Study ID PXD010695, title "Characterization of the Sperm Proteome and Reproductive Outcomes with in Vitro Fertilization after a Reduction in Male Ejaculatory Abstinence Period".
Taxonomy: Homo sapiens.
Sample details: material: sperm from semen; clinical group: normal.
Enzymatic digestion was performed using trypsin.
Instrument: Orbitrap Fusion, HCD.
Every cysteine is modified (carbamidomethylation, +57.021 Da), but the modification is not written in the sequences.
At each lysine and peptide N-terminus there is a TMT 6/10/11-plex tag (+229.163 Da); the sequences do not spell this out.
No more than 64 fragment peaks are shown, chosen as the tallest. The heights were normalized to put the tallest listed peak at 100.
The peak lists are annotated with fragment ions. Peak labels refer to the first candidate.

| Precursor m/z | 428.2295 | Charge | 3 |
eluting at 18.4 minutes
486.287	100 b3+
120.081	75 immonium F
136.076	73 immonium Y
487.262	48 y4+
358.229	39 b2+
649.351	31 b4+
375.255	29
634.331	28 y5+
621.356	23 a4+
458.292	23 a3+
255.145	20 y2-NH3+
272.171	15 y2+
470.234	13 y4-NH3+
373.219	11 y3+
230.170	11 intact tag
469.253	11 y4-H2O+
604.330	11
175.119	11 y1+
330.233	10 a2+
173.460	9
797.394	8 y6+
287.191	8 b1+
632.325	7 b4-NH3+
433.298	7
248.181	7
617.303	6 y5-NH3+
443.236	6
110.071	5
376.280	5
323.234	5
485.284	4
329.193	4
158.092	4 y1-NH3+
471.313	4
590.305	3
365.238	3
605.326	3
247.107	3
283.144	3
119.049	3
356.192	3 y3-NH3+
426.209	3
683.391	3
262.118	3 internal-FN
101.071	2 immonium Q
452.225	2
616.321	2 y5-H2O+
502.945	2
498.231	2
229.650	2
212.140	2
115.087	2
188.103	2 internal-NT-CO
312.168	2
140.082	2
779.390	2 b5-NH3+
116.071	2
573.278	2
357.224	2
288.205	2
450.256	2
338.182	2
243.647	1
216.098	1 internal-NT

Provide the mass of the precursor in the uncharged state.
1281.667 Da [(m/z − 1.00728) × 3].

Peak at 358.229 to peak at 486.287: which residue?
Observed 128.058, residue mass 128.059, matched to glutamine (Q).

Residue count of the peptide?
The peptide is 9 residues long.

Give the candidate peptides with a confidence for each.
GAQYFNTPR
Probability correct: 0.99
Alternative assignments: none

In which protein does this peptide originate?
Calicin (CCIN, Q13939), residues 107 to 115.